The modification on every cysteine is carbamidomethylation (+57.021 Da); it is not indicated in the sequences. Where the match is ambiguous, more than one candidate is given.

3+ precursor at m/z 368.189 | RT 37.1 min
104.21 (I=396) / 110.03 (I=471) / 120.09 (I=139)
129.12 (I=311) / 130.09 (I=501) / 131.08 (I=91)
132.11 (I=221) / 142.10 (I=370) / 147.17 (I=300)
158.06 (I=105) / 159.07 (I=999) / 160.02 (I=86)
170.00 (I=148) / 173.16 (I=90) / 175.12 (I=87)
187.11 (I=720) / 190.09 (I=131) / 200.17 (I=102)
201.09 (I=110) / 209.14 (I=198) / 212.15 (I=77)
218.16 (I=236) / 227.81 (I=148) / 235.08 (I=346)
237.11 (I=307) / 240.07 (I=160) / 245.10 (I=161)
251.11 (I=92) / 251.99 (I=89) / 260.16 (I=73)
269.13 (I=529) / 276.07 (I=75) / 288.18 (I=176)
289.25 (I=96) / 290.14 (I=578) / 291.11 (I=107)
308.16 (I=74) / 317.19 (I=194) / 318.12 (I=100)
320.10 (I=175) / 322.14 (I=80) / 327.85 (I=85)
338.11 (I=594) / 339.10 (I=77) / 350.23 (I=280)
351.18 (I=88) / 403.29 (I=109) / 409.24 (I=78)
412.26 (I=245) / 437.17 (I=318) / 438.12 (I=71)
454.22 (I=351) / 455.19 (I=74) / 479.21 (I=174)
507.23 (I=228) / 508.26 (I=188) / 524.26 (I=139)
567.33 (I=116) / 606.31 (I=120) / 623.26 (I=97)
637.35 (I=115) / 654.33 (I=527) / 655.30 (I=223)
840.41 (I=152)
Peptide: MMWSIHVAK (near certain)
Elemental formula: C50H79N13O11S2
Calculated mass: 1101.5463 Da
From protein: Nebulin (NEB, P20929)
Residues: 3789-3797
Taxon: Homo sapiens
Observed mass: 1101.545 Da
Order taken from the database: none
Peak assignments: immonium H at 110.03; y_1-H2O at 129.12; y_1-NH3 at 130.09; y_1 at 147.17; immonium W at 159.07; y_5^3 at 190.09; y_2-H2O at 200.17; y_2-NH3 at 201.09; y_2 at 218.16; y_4^2 at 227.81; a_2 at 235.08; b_2-H2O at 245.10; y_3 at 317.19; y_6^2 at 327.85; y_4 at 454.22; y_4 M+1 at 455.19; b_8^2 at 479.21; y_5 at 567.33; y_6-NH3 at 637.35; y_6 at 654.33; y_6 M+1 at 655.30; y_7 at 840.41

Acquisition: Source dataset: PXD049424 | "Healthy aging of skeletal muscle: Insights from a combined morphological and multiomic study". Sample species: Homo sapiens. Conditions of this sample: material: skeletal muscle biopsy; clinical group: healthy (no neuromuscular disorder); extract: whole tissue protein lysate, tryptic digest. Proteins were subjected to digestion with trypsin. Which instrument and fragmentation? Orbitrap Fusion Lumos and HCD. Fragments were measured at unit resolution, so match them within 0.5 m/z.